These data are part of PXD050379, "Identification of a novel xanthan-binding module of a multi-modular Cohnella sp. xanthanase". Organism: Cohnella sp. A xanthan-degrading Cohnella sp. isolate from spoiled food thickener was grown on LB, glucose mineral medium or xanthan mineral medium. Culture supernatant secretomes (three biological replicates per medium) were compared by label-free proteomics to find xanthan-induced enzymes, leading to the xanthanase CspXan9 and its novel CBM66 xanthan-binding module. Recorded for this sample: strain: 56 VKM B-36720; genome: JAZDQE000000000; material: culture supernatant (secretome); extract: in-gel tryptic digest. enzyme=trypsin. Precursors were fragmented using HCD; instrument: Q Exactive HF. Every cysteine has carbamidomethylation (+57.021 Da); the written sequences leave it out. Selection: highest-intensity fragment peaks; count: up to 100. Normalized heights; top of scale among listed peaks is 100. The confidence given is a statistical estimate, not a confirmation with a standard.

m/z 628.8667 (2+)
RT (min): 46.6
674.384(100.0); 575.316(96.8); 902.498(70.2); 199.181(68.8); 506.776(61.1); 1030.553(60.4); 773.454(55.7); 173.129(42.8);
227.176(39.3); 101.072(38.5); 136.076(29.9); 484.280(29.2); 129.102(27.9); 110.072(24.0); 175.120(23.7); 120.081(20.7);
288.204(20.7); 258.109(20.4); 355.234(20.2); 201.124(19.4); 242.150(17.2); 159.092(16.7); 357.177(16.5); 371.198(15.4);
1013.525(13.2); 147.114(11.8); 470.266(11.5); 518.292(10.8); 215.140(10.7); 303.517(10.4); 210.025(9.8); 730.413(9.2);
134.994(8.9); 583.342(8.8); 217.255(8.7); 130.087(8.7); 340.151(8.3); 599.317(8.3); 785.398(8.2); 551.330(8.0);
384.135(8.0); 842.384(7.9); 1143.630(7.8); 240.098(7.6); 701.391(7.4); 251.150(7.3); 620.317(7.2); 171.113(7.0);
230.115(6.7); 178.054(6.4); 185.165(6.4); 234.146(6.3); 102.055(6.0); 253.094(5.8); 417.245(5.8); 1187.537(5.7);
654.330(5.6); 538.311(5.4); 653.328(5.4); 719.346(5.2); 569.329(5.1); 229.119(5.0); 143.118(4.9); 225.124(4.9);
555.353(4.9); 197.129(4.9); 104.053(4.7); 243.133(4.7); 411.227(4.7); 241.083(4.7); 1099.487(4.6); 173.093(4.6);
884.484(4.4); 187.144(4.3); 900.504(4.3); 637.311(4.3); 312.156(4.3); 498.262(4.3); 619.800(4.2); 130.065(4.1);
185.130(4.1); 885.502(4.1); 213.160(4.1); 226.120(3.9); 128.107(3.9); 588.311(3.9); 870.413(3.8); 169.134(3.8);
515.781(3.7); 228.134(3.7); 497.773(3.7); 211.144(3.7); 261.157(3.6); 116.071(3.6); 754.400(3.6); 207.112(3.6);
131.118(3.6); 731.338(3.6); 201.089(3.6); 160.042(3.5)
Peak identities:
101.07	Imm-Q
102.06	Imm-E
175.12	y1
199.18	a2
201.12	internal-EV-CO
215.14	internal-EI-CO
225.12	internal-EI-H2O
227.18	b2
229.12	internal-EV
230.12	internal-QE-CO
240.10	internal-QE-H2O
242.15	internal-LQ
243.13	internal-EI
258.11	internal-QE
288.20	y2
355.23	b3
357.18	internal-QEV
417.25	y3
470.27	internal-LQEV
484.28	b4
506.78	y9-H2O++
515.78	y9++
518.29	y4
555.35	a5
575.32	y5
583.34	b5
674.38	y6
773.45	y7
884.48	y8-H2O
902.50	y8
1013.53	y9-NH3
1030.55	y9
1143.63	y10
Proposed peptides:
#1 ILQEVVGTEIR, very strong
PTMs: none
Formula: C55H97N15O18
Calculated mass: 1255.7136 Da
Intensity explained: 63%
Source protein: Stage IV sporulation protein A (spoIVA, A0ABT6TF68)
Position in protein: 321-331
Observed mass: 1255.719 Da
Order taken from the database: none